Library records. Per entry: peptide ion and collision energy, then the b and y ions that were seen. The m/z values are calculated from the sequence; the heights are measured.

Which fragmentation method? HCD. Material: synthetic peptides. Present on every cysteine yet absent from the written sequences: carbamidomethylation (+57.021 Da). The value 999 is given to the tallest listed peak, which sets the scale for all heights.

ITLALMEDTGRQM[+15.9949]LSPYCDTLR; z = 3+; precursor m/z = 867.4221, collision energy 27
175.119 45 y(1)
215.139 286 b(2)
328.223 77 b(3)
389.251 132 y(3)
399.260 319 b(4)
462.716 71 y(7)(2+)
512.344 84 b(5)
664.308 49 y(5)
738.863 40 b(13)(2+)
778.371 40 y(12)(2+)
806.882 155 y(13)(2+)
857.406 348 y(14)(2+)
914.919 289 y(15)(2+)
924.424 374 y(7)
979.441 423 y(16)(2+)
988.502 39 b(9)
1011.456 189 y(8)
1044.961 999 y(17)(2+)
1101.503 645 y(18)(2+)
1124.541 64 y(9)
1137.022 499 y(19)(2+)
1193.564 328 y(20)(2+)
1201.625 31 b(11)
1244.087 81 y(21)(2+)

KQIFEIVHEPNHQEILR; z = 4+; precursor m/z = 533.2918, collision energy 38
175.119 432 y(1)
257.161 85 b(2)
288.203 178 y(2)
370.245 96 b(3)
398.227 209 y(6)(2+)
401.287 258 y(3)
424.886 81 y(10)(3+)
455.249 54 y(7)(2+)
457.909 12 y(11)(3+)
498.287 16 b(8)(2+)
503.775 157 y(8)(2+)
517.313 50 b(4)
530.330 508 y(4)
562.809 19 b(9)(2+)
568.296 61 y(9)(2+)
577.293 62 b(14)(3+)
636.826 166 y(10)(2+)
646.356 240 b(5)
658.388 454 y(5)
668.356 41 b(11)(2+)
686.360 96 y(11)(2+)
742.902 21 y(12)(2+)
759.440 121 b(6)
795.447 156 y(6)
807.423 44 y(13)(2+)
858.508 77 b(7)
880.958 17 y(14)(2+)
909.490 82 y(7)
1006.543 999 y(8)
1135.585 133 y(9)
1272.644 73 y(10)
1371.713 15 y(11)

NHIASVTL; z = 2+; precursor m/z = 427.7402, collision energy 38
132.102 366 y(1)
233.150 230 y(2)
252.109 999 b(2)
365.193 500 b(3)
436.230 179 b(4)
490.287 17 y(5)
523.262 132 b(5)
622.331 13 b(6)

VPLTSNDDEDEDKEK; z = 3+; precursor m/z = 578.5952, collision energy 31
147.113 189 y(1)
197.128 173 b(2)
276.155 67 y(2)
324.664 74 y(5)(2+)
382.177 79 y(6)(2+)
404.250 92 y(3)
446.698 98 y(7)(2+)
504.212 73 y(8)(2+)
519.277 78 y(4)
618.747 183 y(10)(2+)
648.320 91 y(5)
662.263 231 y(11)(2+)
712.787 999 y(12)(2+)
763.347 234 y(6)
769.329 501 y(13)(2+)
817.855 418 y(14)(2+)
842.389 81 b(8)
892.389 66 y(7)
1007.416 97 y(8)
1323.518 88 y(11)

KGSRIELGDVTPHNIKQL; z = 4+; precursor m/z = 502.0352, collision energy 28
132.102 749 y(1)
260.160 130 y(2)
425.251 453 y(7)(2+)
464.253 129 b(13)(3+)
478.762 507 b(9)(2+)
525.309 208 y(9)(2+)
528.296 227 b(10)(2+)
539.962 152 b(15)(3+)
578.820 288 b(11)(2+)
582.660 210 b(16)(3+)
607.339 285 y(16)(3+)
611.333 154 y(11)(2+)
615.382 339 y(5)
625.346 122 b(17)(3+)
626.346 999 y(17)(3+)
627.346 174 b(12)(2+)
809.439 175 b(15)(2+)

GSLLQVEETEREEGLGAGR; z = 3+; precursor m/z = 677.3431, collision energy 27
145.061 13 b(2)
175.119 16 y(1)
232.140 23 y(2)
258.145 387 b(3)
360.199 43 y(4)
371.229 125 b(4)
472.749 34 y(9)(2+)
499.287 62 b(5)
530.305 46 y(6)
537.270 34 y(10)(2+)
587.794 85 y(11)(2+)
598.356 40 b(6)
621.820 9 b(11)(2+)
652.315 126 y(12)(2+)
659.347 21 y(7)
716.837 552 y(13)(2+)
727.398 12 b(7)
766.371 863 y(14)(2+)
788.390 18 y(8)
830.400 999 y(15)(2+)
886.942 487 y(16)(2+)
943.484 38 y(17)(2+)
944.491 21 y(9)

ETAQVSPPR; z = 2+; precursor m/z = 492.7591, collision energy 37
175.119 170 y(1)
228.632 17 y(4)(2+)
231.098 66 b(2)
272.172 86 y(2)
302.135 13 b(3)
369.224 416 y(3)
430.193 26 b(4)
456.257 999 y(4)
529.262 7 b(5)
555.325 720 y(5)
683.383 272 y(6)
754.421 289 y(7)
855.468 22 y(8)

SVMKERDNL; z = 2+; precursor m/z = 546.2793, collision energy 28
132.102 71 y(1)
187.108 437 b(2)
387.709 138 y(6)(2+)
423.711 84 b(7)(2+)
453.229 829 y(7)(2+)
480.732 510 b(8)(2+)
517.273 65 y(4)
646.315 341 y(5)
774.410 472 y(6)
846.414 82 b(7)
905.451 999 y(7)

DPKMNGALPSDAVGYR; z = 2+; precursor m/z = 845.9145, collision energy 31
175.119 159 y(1)
213.087 80 b(2)
341.182 133 b(3)
395.204 54 y(3)
472.222 120 b(4)
565.309 197 y(5)
739.875 177 y(14)(2+)
788.401 999 y(15)(2+)
827.408 104 b(8)
864.421 763 y(8)
977.505 206 y(9)
1048.542 102 y(10)
1105.564 219 y(11)
1219.607 320 y(12)
1350.647 247 y(13)

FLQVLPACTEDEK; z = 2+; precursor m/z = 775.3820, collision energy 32
147.113 73 y(1)
261.160 181 b(2)
276.155 72 y(2)
389.218 369 b(3)
391.182 28 y(3)
475.200 85 y(8)(2+)
488.287 133 b(4)
520.225 36 y(4)
531.742 28 y(9)(2+)
621.273 71 y(5)
781.303 86 y(6)
852.340 66 y(7)
949.393 999 y(8)
1062.477 412 y(9)
1161.546 164 y(10)
1289.604 27 y(11)

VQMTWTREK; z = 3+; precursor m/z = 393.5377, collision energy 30
147.113 187 y(1)
228.134 266 b(2)
267.156 14 y(4)(2+)
276.155 39 y(2)
360.195 267 y(5)(2+)
410.719 448 y(6)(2+)
432.257 192 y(3)
476.239 302 y(7)(2+)
533.304 953 y(4)
540.269 58 y(8)(2+)
719.383 977 y(5)
820.431 999 y(6)
951.472 80 y(7)

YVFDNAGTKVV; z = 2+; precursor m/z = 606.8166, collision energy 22
118.086 101 y(1)
217.155 222 y(2)
263.139 999 b(2)
344.703 3 y(7)(2+)
345.250 91 y(3)
410.207 70 b(3)
446.297 31 y(4)
475.751 224 y(9)(2+)
498.743 267 b(9)(2+)
503.319 140 y(5)
525.234 42 b(4)
548.277 476 b(10)(2+)
574.356 66 y(6)
639.277 28 b(5)
688.399 74 y(7)
710.314 47 b(6)
767.336 11 b(7)
803.426 133 y(8)
868.384 46 b(8)
950.494 797 y(9)
996.479 167 b(9)
1049.563 34 y(10)
1095.547 69 b(10)